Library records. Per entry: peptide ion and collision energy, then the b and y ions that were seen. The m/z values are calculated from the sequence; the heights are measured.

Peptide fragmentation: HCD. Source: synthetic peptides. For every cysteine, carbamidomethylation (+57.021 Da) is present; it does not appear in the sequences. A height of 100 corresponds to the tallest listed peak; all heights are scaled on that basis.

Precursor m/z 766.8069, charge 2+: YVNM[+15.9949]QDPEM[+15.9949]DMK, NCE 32
147.1128 83 y1
263.1390 100 b2
278.1533 53 y2
377.1819 63 b3
393.1802 25 y3
441.1726 10 y7^2
524.2173 25 b4
540.2156 24 y4
578.7196 29 y9^2
635.7410 8 y10^2
652.2759 21 b5
669.2582 10 y5
881.3380 75 y7
1009.3965 10 y8
1156.4319 2 y9
1270.4749 36 y10

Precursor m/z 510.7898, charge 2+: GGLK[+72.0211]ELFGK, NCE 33
115.0502 11 b2
147.1128 20 y1
228.1343 9 b3
397.2263 15 y6^2
428.2504 4 b4
453.7684 29 y7^2
464.2867 27 y4
482.2791 2 y8^2
557.2930 2 b5
593.3293 70 y5
793.4454 100 y6
906.5295 21 y7

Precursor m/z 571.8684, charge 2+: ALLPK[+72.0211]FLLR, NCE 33
175.1190 8 y1
185.1284 36 b2
288.2030 1 y2
298.2125 3 b3
401.2871 2 y3
423.2658 58 y6^2
479.8078 7 y7^2
548.3555 11 y4
748.4716 10 y5
845.5244 100 y6
958.6084 15 y7

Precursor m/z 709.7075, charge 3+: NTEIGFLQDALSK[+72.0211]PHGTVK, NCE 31
147.1128 100 y1
216.0979 66 b2
246.1812 12 y2
319.6847 9 y6^2
345.1405 21 b3
404.2504 24 y4
463.2587 18 y8^2
541.3093 9 y5
612.8328 5 y11^2
638.3621 74 y6
676.8621 7 y12^2
733.4041 10 y13^2
806.9383 13 y14^2
835.4490 41 y15^2
838.4781 18 y7
862.4361 3 b15^2
925.5101 36 y8
941.4707 14 b17^2
1038.5942 16 y9
1109.6313 19 y10
1224.6583 11 y11
1289.6372 5 b12
1352.7168 8 y12
1465.8009 3 y13

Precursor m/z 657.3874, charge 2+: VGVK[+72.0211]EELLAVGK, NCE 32
147.1128 15 y1
157.0972 54 b2
204.1343 100 y2
256.1656 16 b3
303.2027 40 y3
357.6871 2 b6^2
374.2398 40 y4
456.2816 15 b4
470.7711 1 b8^2
487.3239 21 y5
506.2897 1 b9^2
529.8082 29 y9^2
579.3425 21 y10^2
584.3346 1 b11^2
585.3243 5 b5
600.4079 13 y6
607.8531 2 y11^2
714.3668 8 b6
729.4505 30 y7
827.4509 5 b7
858.4931 60 y8
940.5350 4 b8
1011.5721 7 b9
1058.6093 48 y9
1157.6776 4 y10
1214.6991 10 y11